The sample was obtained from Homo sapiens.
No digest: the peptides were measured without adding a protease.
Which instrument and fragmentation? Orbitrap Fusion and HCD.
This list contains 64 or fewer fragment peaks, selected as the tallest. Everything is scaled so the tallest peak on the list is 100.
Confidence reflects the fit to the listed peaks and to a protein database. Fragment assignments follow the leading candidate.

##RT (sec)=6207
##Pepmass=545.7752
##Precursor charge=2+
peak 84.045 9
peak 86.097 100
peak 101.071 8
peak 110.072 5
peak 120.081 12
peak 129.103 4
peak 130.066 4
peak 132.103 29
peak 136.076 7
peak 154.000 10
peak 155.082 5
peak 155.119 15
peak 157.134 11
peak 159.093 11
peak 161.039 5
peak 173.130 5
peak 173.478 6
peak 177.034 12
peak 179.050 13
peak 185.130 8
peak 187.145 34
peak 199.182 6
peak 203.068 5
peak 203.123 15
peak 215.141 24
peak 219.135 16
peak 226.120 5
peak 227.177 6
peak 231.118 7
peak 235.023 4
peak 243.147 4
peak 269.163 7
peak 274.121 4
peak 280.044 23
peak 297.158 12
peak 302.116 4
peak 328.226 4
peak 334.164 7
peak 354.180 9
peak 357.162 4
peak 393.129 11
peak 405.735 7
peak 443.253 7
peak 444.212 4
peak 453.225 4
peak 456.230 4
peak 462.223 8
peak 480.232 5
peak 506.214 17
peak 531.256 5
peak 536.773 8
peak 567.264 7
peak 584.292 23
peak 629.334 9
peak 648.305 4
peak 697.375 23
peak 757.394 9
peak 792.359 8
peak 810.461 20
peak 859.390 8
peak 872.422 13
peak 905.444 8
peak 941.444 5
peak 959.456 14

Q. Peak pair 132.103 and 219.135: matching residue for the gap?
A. The distance between the peaks is 87.032, which fits the residue mass of serine (S), 87.032.

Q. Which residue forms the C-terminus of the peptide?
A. Leucine or isoleucine, symbol L/I.

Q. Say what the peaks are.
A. [(132.10, "y1"), (219.14, "y2"), (334.16, "y3"), (462.22, "y4"), (648.31, "y5"), (215.14, "b2"), (328.23, "b3"), (443.25, "b4"), (629.33, "b5"), (757.39, "b6"), (872.42, "b7"), (959.46, "b8"), (444.21, "y4-H2O"), (859.39, "y7-NH3"), (941.44, "b8-H2O"), (187.15, "a2"), (536.77, "prec-H2O^2+"), (199.18, "internal-LL-CO"), (203.07, "internal-DS"), (227.18, "internal-LL"), (274.12, "internal-DW-CO"), (302.12, "internal-DW"), (84.05, "Q-NH3 immonium"), (86.10, "L/I immonium"), (101.07, "Q immonium"), (159.09, "W immonium")]

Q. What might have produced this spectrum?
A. TLLDWQDSL
P(correct): 99%
Could also be: n/a

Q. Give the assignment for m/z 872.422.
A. The peak at m/z 872.422 belongs to b7, i.e. the first 7 residues (TLLDWQD), charge 1+.

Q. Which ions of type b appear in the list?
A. b2, b3, b4, b5, b6, b7 and b8.

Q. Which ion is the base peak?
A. At m/z 86.097: L/I immonium, corresponding to the immonium ion of leucine or isoleucine.

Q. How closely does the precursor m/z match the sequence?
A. Calculated m/z: 545.7744; error: +1.5 ppm.